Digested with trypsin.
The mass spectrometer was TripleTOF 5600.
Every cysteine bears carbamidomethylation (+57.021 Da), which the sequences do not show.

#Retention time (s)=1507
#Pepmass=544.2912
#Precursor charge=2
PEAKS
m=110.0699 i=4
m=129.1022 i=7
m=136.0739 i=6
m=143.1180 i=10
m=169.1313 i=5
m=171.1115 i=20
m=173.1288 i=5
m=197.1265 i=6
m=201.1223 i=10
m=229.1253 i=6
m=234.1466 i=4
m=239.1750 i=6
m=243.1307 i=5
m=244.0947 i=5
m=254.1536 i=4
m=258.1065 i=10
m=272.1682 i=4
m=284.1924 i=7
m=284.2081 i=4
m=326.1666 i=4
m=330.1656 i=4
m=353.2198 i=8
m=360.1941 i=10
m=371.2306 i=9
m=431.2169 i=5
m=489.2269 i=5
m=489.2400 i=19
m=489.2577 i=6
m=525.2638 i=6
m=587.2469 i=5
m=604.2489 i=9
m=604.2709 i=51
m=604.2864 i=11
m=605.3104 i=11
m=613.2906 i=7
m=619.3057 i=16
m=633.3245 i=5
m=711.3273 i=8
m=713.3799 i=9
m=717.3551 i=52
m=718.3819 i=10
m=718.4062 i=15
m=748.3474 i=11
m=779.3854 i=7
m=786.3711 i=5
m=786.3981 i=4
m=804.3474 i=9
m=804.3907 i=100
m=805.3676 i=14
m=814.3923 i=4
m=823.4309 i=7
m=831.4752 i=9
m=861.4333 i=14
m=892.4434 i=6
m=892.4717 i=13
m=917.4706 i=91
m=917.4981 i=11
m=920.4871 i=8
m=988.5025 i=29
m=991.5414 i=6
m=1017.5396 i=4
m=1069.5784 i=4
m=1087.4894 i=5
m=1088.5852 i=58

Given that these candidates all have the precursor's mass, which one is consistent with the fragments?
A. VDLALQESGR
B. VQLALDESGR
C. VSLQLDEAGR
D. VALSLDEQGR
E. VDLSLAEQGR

D
b and y ions matched to peaks: 1 for A, 1 for B, 1 for C, 10 for D and 3 for E.

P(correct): 99%
Peak annotations: 360.1941 -> y3 | 489.2400 -> y4 | 604.2709 -> y5 | 717.3551 -> y6 | 804.3907 -> y7 | 917.4706 -> y8 | 988.5025 -> y9 | 171.1115 -> b2 | 284.1924 -> b3 | 371.2306 -> b4 | 587.2469 -> y5-NH3 | 786.3711 -> y7-H2O | 353.2198 -> b4-H2O | 143.1180 -> a2 | 173.1288 -> int LS-CO | 201.1223 -> int LS | 258.1065 -> int EQ